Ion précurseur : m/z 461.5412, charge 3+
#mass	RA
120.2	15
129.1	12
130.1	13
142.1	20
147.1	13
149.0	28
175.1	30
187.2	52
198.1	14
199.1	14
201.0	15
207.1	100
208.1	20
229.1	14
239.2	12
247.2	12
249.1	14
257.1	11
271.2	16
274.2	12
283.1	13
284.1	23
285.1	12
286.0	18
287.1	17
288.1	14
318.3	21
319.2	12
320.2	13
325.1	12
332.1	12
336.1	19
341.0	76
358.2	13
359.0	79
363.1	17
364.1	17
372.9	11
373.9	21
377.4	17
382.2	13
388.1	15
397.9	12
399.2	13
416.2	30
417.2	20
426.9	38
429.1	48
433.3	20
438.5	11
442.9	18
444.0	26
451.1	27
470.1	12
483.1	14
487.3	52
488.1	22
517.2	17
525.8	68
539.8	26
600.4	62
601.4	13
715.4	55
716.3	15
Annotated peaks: 207.1 [a2]; 525.8 [y9-H3PO4^2]; 600.4 [y5]; 715.4 [y6]; 487.3 [y4]; 429.1 [precursor-H3PO4^3]; 426.9 [y7^2]; 416.2 [y3]; 175.1 [y1]; 488.1 [y4 isotope]; 120.2 [Imm-F]; 716.3 [y6 isotope]; 399.2 [y3-NH3]; 601.4 [y5 isotope]; 358.2 [y6^2]
Top candidate: SFS[Phospho]EHDLAQLR
P(correct): 95%
Next best: S[Phospho]FSEHDLAQLR 5%
Same sequence; the site is what is uncertain.
Molecular formula: C56H88N17O22P
Calculated mass: 1381.6027 Da
Precursor mass error: -0.7 ppm
Matched intensity: 38%
Bond coverage: 6 of 10
Measured neutral mass: 1381.602 Da
Residues whose order the peaks leave open: S1-E4, Q9-L10

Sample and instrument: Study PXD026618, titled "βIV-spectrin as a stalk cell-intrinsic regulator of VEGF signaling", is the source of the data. The sample was obtained from Mus musculus. Sample conditions: material: endothelial cells; extract: phosphopeptide enrichment, Fe-NTA. MS instrument: Orbitrap Fusion Lumos. Expect fragment mass errors of up to 0.5 m/z.